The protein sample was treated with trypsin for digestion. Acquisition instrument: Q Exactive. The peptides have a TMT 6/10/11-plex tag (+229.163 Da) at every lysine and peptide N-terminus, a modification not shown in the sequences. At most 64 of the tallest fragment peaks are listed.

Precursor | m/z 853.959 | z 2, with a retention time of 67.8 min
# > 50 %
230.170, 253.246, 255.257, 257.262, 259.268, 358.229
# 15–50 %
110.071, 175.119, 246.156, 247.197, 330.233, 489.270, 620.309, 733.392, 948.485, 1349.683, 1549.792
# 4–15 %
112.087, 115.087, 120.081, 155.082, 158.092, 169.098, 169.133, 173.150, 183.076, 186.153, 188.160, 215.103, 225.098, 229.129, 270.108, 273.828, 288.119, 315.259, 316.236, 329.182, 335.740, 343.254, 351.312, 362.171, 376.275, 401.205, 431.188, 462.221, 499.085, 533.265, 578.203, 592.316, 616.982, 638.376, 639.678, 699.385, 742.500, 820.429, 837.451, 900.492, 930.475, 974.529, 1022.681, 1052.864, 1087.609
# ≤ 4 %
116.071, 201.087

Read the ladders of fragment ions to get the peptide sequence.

The precursor, m/z 853.959 with charge state 2+, has neutral mass 1705.903 Da.

y ladder, starting at 19.018 for water plus a proton, read from the C-terminus:
y1 175.119: +156.101 = R
y2 246.156: +71.037 = A
y ion 533.265: +287.109 = a gap that fits T + W (order open)
y ion 974.529: +441.264 = a gap that this step does not resolve
y ion 1087.609: +113.080 = L/I
y ion 1349.683: +262.074 = a gap that fits D + M(+15.99), or M + M (order open)
Final y -> MH+: 357.23 = Q with the terminal +229.16

The b-ion series, read from the N-terminus, with a start of 1.007 (one proton):
b1 358.229: +357.222 = Q with the terminal +229.16
b2 489.270: +131.041 = M
b3 620.309: +131.039 = M
b4 733.392: +113.083 = L/I
b5 820.429: +87.037 = S
b6 948.485: +128.056 = Q

Given the precursor mass, the b ion at 948.485 and the y ion at 533.265 break bonds that are 226.17 apart: maybe L/I + L/I

Putting the steps together: QMMLSQ{226.17}{287.109}AR. This is not a full sequence. Each L may be isoleucine.

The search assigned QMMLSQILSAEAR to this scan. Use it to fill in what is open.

226.17 = IL (calculated 226.168)
287.109 = SAE (calculated 287.112)
The whole peptide comes to 1705.906 Da, against 1705.903 measured.

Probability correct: 0.99
Peak labels:
112.087  imm. R-NH3
158.092  y1-NH3
175.119  y1
229.129  y2-NH3
230.170  whole tag
246.156  y2
270.108  int(SAE-H2O)
288.119  int(SAE)
329.182  int(LSQ)
330.233  a1
358.229  b1
401.205  int(LSAE)
489.270  b2
533.265  y5
592.316  a3
620.309  b3
733.392  b4
820.429  b5
930.475  b6-H2O
948.485  b6
974.529  y9
1087.609  y10
1349.683  y12